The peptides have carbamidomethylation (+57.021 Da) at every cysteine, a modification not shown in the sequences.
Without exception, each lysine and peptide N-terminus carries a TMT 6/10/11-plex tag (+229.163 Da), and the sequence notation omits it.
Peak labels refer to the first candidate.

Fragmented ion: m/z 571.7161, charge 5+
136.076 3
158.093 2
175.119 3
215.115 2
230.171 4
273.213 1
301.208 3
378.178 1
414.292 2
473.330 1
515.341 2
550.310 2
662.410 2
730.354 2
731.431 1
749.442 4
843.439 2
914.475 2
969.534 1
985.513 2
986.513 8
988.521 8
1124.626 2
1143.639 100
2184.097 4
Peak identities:
- y2, 473.330
- b14, 2184.097
- imm(Y), 136.076
- cleaved tag, 230.171
Putative IDs: {"HGKYMACCLLYRGDVVPK": "low, 60%"}

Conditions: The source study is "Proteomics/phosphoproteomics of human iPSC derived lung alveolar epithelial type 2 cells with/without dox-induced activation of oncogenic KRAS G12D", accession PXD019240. The sample derives from Homo sapiens. The sample: strain: iPSC line with NKX2-1 GFP and SFTPC tdTomato reporters; material: iPSC-derived alveolar epithelial type 2 cells; genotype: doxycycline-inducible KRAS G12D in AAVS1; extract: whole proteome; tmt mix: doxycycline vs vehicle. The proteins were cleaved with trypsin. MS/MS acquired on Q Exactive HF-X. Where isotope peaks gave a fragment's charge, it was converted to its singly charged m/z.